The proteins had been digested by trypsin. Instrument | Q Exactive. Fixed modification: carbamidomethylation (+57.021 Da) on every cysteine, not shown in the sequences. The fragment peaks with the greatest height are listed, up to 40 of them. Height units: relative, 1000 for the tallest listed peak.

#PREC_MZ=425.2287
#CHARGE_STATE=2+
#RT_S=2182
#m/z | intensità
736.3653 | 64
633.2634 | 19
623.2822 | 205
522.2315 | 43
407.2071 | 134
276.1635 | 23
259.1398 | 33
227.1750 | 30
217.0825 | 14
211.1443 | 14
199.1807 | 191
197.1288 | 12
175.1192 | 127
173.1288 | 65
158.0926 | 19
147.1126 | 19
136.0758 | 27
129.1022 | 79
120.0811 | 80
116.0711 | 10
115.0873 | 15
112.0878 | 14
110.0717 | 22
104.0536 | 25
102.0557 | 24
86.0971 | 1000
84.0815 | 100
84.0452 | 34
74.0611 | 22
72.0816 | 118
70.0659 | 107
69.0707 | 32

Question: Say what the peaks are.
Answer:
  175.1192 y1 +R
  276.1635 y2 +T
  407.2071 y3 +M
  522.2315 y4 +D
  623.2822 y5 +T
  736.3653 y6 +L
  227.1750 b2 +IL
  158.0926 y1-NH3
  259.1398 y2-NH3
  199.1807 a2
  217.0825 TD internal
  74.0611 T immonium
  86.0971 L/I immonium
  104.0536 M immonium
  112.0878 R-NH3 immonium

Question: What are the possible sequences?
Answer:
  ILTDMTR - 0.99

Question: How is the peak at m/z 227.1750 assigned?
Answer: mz=227.1750; ion=b2; description=the first 2 residues (IL), charge 1+